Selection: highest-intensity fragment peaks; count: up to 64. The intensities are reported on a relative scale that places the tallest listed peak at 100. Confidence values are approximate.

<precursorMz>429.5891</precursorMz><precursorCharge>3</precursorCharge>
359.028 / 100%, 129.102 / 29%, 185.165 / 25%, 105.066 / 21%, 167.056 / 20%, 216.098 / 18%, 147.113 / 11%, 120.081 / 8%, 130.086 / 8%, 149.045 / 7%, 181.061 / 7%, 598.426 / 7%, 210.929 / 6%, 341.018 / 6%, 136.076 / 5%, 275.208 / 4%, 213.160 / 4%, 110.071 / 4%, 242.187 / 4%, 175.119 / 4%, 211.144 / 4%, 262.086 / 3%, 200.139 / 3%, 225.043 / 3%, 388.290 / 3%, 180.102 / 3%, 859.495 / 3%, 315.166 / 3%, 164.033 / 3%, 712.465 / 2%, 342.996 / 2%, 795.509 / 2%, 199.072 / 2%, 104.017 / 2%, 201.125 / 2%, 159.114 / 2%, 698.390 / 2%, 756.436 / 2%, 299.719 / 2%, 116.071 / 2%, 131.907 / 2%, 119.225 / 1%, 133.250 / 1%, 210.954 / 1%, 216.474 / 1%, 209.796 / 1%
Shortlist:
1. SQVIM[+15.9949]NPLLKK - 99%
PTMs: oxidation on M5
Formula: C57H103N15O16S
Precursor mass error: +2.1 ppm
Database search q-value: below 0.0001
Source protein: Uncharacterized ATPase YjoB (yjoB, O34703)
Protein positions: 185-195
Organism: Bacillus subtilis
Observed mass: 1285.745 Da
Stretches of unproven order: S1-Q2, P7-L8
Peak annotations:
mz,ion
129.10,y1-H2O
130.09,y1-NH3
147.11,y1
199.07,b2-NH3
216.10,b2
275.21,y2
299.72,y5 2+
315.17,b3
388.29,y3
598.43,y5
712.47,y6
795.51,y7-CH4SO
859.50,y7

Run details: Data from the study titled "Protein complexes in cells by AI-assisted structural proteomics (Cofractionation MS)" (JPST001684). Sample origin: Bacillus subtilis subsp. subtilis str. 168. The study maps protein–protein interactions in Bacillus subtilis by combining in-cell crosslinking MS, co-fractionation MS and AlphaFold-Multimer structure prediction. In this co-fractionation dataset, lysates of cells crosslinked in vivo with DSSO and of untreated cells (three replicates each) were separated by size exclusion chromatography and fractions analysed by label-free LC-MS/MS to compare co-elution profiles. The sample: strain: 168. Digest: trypsin. MS instrument: Q Exactive.